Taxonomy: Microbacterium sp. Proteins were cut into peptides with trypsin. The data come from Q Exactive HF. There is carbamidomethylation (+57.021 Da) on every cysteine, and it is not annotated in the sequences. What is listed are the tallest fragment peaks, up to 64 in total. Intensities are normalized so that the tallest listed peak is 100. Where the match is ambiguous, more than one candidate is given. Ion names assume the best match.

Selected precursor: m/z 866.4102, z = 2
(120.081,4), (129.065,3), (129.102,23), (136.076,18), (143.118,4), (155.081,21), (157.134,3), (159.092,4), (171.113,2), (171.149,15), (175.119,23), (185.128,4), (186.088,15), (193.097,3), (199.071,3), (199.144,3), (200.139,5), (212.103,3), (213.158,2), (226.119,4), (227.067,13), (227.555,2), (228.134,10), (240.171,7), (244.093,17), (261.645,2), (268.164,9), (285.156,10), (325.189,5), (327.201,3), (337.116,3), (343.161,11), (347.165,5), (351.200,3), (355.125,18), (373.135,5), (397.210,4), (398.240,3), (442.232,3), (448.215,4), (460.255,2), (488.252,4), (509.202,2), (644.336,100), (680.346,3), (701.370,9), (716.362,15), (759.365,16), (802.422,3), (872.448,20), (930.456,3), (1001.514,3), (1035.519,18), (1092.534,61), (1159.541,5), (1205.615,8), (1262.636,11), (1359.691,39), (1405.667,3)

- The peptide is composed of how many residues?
  16 residues.

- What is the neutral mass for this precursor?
  1730.806 Da, which is the difference m/z − 1.00728 multiplied by 2.

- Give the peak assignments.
  175.12 → y1 +R
347.17 → y3 +GD
448.22 → y4 +T
644.34 → y6 +PV
759.37 → y7 +D
872.45 → y8 +L
1035.52 → y9 +Y
1092.53 → y10 +G
1205.62 → y11 +L
1262.64 → y12 +G
1359.69 → y13 +P
680.35 → y13^2
373.14 → b3 +EDQ
227.07 → b2-H2O
355.13 → b3-H2O
509.20 → b5-H2O
143.12 → int(GL-CO)
155.08 → int(PG)
171.11 → int(GL)
226.12 → int(QP)
228.13 → int(GLG)
244.09 → int(DQ)
268.16 → int(PGL)
325.19 → int(PGLG)
488.25 → int(PGLGY)
136.08 → imm(Y)

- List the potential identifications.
  EDQPGLGYLDPVTGDR (prob. 0.99)
Probably mixed in: VVDGAVAAAVDRSELAAAQTPQGFPR (3+), giving b2 199.14, b5 442.23, y6 701.37, y7 802.42, y9 1001.51